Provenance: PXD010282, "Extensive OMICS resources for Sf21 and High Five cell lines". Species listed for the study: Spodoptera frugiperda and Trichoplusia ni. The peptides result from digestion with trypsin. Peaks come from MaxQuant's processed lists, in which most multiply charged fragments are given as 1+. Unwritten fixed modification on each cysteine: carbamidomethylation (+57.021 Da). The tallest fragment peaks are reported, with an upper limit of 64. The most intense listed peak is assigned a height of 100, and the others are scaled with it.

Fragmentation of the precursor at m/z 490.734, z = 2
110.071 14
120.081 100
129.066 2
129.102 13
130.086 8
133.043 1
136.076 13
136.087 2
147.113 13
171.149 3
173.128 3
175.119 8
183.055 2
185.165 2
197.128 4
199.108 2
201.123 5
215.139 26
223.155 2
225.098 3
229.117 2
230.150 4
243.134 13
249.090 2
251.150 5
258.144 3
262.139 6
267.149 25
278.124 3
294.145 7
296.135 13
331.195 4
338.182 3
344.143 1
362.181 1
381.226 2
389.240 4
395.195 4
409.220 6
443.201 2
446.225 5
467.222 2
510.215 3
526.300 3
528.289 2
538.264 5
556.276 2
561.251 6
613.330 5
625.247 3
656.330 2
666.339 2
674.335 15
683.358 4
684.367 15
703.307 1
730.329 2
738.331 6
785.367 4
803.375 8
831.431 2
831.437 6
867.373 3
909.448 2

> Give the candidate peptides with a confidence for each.
IELDDTM[Oxidation]K
Match probability: 0.99
Other contenders: nothing close

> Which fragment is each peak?
y1 = 147.113, y2 = 294.145, y3 = 395.195, y4 = 510.215, y5 = 625.247, y6 = 738.331, y7 = 867.373, b2 = 243.134, y1-H2O = 129.102, y1-NH3 = 130.086, y2-CH4SO = 230.150, y3-CH4SO = 331.195, y4-CH4SO = 446.225, y5-CH4SO = 561.251, y6-CH4SO = 674.335, y7-CH4SO = 803.375, a2 = 215.139

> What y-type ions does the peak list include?
y1, y2, y3, y4, y5, y6 and y7.

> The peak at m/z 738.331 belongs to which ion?
That's y6 at m/z 738.331, in other words the last 6 residues (LDDTMK), charge 1+.

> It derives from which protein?
Nucleolar GTP-binding protein 1 (LOC118279740, A0A9R0E2Y3, Spodoptera frugiperda), residues 487 to 494; number of other genes with the same peptide: 3.

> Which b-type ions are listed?
b2.